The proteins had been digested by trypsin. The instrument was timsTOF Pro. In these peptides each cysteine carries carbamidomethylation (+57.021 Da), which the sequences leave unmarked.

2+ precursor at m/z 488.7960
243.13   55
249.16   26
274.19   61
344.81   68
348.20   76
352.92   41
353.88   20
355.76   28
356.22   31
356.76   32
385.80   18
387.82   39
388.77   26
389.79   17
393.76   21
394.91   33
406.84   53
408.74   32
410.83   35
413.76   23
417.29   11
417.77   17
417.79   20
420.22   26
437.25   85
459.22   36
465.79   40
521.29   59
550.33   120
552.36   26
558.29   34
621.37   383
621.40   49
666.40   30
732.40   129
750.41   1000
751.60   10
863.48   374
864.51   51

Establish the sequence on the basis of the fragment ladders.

Taking the precursor at m/z 488.7960 with its charge of 2+, we get a neutral mass of 975.577 Da.

y series, read from the C-terminus, beginning at water plus a proton (19.018):
y2 274.19: +255.17 = a gap that could be R + V
y3 437.25: +163.06 = Y
y4 550.33: +113.08 = L/I
y5 621.37: +71.04 = A
y6 750.41: +129.04 = E
y7 863.48: +113.07 = L/I
From the final y ion to the full peptide (MH+): 113.10 = L/I

These steps get as far as LLEALY[255.17], leaving the gaps open. L stands for leucine or isoleucine, which have the same mass.

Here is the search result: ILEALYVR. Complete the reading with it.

255.17: VR, 255.170 by calculation
Total: 975.575 Da calculated, 975.577 Da from the precursor.

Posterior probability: 0.99
Ions assigned: {"y2+ +VR": 274.19, "y3+ +Y": 437.25, "y4+ +L": 550.33, "y5+ +A": 621.37, "y6+ +E": 750.41, "y7+ +L": 863.48, "b3+ +ILE": 356.22, "y3-NH3+": 420.22, "y6-H2O+": 732.40, "int(LE)": 243.13}